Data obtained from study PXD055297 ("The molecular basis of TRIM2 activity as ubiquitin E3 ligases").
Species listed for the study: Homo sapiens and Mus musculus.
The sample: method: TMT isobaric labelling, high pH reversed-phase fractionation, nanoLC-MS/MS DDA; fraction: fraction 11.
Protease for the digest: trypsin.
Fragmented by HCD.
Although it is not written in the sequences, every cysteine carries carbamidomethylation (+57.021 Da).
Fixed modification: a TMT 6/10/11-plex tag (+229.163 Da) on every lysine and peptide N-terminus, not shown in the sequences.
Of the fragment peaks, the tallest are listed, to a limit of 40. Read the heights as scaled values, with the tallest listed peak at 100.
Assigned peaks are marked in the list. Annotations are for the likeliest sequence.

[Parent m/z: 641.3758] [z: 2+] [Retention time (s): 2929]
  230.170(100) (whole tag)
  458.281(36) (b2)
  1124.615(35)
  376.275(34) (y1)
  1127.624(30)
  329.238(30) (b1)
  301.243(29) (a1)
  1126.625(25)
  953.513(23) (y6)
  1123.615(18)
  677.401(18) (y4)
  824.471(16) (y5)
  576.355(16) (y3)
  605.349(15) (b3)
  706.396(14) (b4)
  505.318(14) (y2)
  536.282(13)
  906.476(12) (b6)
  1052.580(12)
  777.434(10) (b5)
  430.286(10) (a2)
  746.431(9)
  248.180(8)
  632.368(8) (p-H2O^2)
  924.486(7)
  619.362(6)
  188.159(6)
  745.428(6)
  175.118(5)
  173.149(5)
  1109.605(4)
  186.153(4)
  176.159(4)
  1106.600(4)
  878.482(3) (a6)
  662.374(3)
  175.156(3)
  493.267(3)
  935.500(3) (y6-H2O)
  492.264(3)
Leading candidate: VEFTAEK
ID confidence: 0.99
PTMs: only the fixed ones
Chemical formula: C53[13C]8H98N10[15N]2O17
Error: -0.9 ppm
Matched intensity: 65%
Protein match: Nuclear pore complex protein Nup50 (Nup50, Q9JIH2)
Position in protein: 250-256
Precursor neutral mass: 1280.737 Da
Order not shown by the fragments: none